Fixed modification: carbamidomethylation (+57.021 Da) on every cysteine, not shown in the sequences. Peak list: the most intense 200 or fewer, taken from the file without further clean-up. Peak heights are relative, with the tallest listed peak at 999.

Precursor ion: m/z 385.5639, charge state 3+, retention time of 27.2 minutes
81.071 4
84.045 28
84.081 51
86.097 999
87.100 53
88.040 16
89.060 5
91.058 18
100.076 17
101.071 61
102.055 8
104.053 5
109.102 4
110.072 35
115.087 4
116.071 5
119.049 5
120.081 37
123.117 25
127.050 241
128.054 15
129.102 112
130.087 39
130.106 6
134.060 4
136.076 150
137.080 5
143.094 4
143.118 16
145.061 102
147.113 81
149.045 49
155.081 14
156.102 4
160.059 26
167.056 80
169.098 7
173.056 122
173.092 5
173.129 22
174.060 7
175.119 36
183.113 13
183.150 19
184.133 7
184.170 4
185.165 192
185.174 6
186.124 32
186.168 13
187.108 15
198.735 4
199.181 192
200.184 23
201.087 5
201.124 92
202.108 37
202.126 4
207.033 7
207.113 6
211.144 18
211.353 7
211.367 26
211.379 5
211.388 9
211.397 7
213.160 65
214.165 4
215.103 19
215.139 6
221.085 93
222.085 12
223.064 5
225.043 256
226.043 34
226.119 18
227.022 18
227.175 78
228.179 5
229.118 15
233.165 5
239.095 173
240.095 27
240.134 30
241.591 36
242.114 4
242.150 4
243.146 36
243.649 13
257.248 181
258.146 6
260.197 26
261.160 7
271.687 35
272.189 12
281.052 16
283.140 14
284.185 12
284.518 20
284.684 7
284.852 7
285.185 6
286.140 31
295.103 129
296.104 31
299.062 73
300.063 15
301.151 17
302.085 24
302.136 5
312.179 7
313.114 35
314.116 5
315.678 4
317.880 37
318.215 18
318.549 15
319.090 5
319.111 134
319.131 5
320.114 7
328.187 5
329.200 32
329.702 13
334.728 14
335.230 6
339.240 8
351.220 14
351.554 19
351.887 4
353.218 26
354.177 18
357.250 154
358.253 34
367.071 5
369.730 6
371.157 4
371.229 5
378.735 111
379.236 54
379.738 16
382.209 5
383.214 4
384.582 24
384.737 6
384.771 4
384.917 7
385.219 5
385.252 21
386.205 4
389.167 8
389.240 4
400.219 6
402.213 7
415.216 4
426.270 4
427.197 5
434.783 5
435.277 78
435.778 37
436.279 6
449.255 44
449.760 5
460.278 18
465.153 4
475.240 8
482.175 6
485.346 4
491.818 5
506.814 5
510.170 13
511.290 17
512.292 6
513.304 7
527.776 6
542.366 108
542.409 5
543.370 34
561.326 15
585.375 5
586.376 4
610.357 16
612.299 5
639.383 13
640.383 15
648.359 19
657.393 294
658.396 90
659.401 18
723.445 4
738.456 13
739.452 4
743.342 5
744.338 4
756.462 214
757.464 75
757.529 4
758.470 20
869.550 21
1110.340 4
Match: GDIIVN(+0.98)GKPIK
Est. probability: 99%
Alternatives: n/a
PTMs: deamidation on N6; Molecular formula: C52H91N13O16; Theoretical neutral mass: 1153.6707 Da; Matched intensity: 55%; Cleavages seen: 9 of 10; Source protein: Small ribosomal subunit protein uS9 (rpsI, Q0KED8); Protein positions: 26-36
Annotated peaks: 84.08 [imm K-NH3]; 86.10 [imm L/I]; 87.10 [imm L/I isotope]; 88.04 [imm D]; 129.10 [y_1-H2O]; 130.09 [y_1-NH3]; 130.11 [y_1-H2O isotope]; 145.06 [a_2]; 147.11 [y_1]; 173.06 [b_2]; 174.06 [b_2 isotope]; 183.15 [internal-PI-CO]; 185.17 [internal-IV-CO]; 186.12 [internal-GK]; 186.17 [internal-IV-CO isotope]; 187.11 [internal-VN(+0.98)-CO]; 199.18 [internal-II-CO]; 200.18 [internal-II-CO isotope]; 201.12 [internal-DI-CO]; 202.13 [internal-DI-CO isotope]; 211.14 [internal-PI]; 213.16 [internal-IV]; 214.17 [internal-IV isotope]; 215.10 [internal-VN(+0.98)]; 227.18 [internal-II]; 228.18 [internal-II isotope]; 229.12 [internal-DI]; 258.15 [a_3]; 260.20 [y_2]; 271.69 [y_5++]; 272.19 [y_5++ isotope]; 286.14 [b_3]; 301.15 [internal-N(+0.98)GK]; 328.19 [internal-IVN(+0.98)]; 329.20 [y_6++]; 329.70 [y_6++ isotope]; 339.24 [y_3-H2O]; 357.25 [y_3]; 358.25 [y_3 isotope]; 378.74 [y_7++]; 379.24 [y_7++ isotope]; 379.74 [y_7++ 2nd isotope]; 400.22 [internal-VN(+0.98)GK]; 435.28 [y_8++]; 435.78 [y_8++ isotope]; 436.28 [y_8++ 2nd isotope]; 485.35 [y_4]; 491.82 [y_9++]; 542.37 [y_5]; 543.37 [y_5 isotope]; 657.39 [y_6]; 658.40 [y_6 isotope]; 659.40 [y_6 2nd isotope]; 756.46 [y_7]; 757.46 [y_7 isotope]; 758.47 [y_7 2nd isotope]; 869.55 [y_8]

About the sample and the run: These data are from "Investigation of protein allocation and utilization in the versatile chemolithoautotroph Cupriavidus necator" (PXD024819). Sample organism: Cupriavidus necator H16. Sample conditions: strain: H16 (DSM 428); genome: GCA_000009285.2; material: whole cells; setting: chemostat steady state; medium: minimal medium, ammonium limitation (fructose carbon source); dilution rate: 0.20 per hour. Proteins were cut into peptides with trypsin. Instrument: Q Exactive HF, HCD.